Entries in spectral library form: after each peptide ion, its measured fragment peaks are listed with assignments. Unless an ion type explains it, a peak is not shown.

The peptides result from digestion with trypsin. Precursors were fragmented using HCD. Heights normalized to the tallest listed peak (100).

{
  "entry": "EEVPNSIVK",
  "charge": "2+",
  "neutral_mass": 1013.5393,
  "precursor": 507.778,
  "mz": [129.1025,130.0847,147.1133,231.0986,241.0823,246.1823,259.0920,281.1262,299.1370,329.1999,412.2191,511.2881,560.3391,657.3940,756.4580],
  "height": [84,28,43,23,20,10,32,8,11,35,12,11,8,100,14],
  "assignment": ["y1-H2O","y1-NH3","y1","a2","b2-H2O","y2","b2","int. PNS-H2O","int. PNS","y6++","int. PNSI","int. PNSIV","y5","y6","y7"]
}
Chance of being right: 99%